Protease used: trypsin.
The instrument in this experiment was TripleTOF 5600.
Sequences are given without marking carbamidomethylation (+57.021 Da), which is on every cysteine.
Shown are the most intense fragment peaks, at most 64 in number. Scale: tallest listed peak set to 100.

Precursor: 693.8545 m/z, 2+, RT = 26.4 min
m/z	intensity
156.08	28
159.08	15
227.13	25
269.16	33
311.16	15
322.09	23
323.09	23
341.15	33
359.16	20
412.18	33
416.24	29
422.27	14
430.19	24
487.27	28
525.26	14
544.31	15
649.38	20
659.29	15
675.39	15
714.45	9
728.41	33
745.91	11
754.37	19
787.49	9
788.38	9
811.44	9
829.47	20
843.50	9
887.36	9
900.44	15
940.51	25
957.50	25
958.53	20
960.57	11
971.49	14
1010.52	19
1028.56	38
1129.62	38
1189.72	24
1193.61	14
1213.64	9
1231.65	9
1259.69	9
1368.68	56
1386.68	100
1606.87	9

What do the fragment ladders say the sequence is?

The neutral mass is 1385.694 Da for the 2+ precursor at m/z 693.8545.

Stepping through the y ions from the C-terminus, beginning from water plus a proton (19.018):
y1 156.08: +137.06 = H
y2 269.16: +113.08 = L/I
y3 416.24: +147.08 = F
y4 487.27: +71.03 = A
y6 728.41: +241.14 = perhaps L/I + Q (order unknown)
y7 829.47: +101.06 = T
y9 1028.56: +199.09 = perhaps A + Q (order unknown)
y10 1129.62: +101.06 = T
MH+ exceeds the last y ion by 257.08, corresponding to perhaps C(+57.02) + P, or E + Q (order unknown)

Start at 1.007 (a proton) and follow the b series from the N-terminus:
b ion 359.16: +358.15 = an unread stretch
b ion 430.19: +71.03 = A
b ion 659.29: +229.10 = perhaps Q + T (order unknown)
b ion 900.44: +241.15 = perhaps L/I + Q (order unknown)
b ion 971.49: +71.05 = A
b ion 1231.65: +260.16 = perhaps F + L/I (order unknown)
Interval from the last b ion to the full peptide (MH+ less H2O): 137.04 = H

b 430.19 plus y 829.47 differs from the neutral mass plus two protons by 128.05 = Q

That gives [gap 257.08]TAQT[gap 241.15]AFLH; these steps do not settle the rest. Read L as L or I.

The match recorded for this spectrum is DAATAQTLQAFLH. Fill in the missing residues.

257.08 Da is DAA, whose residues add up to 257.101.
241.15 Da is LQ, whose residues add up to 241.143.
The peptide's calculated mass is 1385.694 Da.

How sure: 0.99
Fragment matches: 156.08 y1, 269.16 y2, 416.24 y3, 487.27 y4, 728.41 y6, 829.47 y7, 957.50 y8, 1028.56 y9, 1129.62 y10, 359.16 b4, 430.19 b5, 659.29 b7, 900.44 b9, 971.49 b10, 1231.65 b12, 811.44 y7-H2O, 940.51 y8-NH3, 341.15 b4-H2O, 412.18 b5-H2O, 754.37 b8-H2O, 1213.64 b12-H2O, 159.08 a2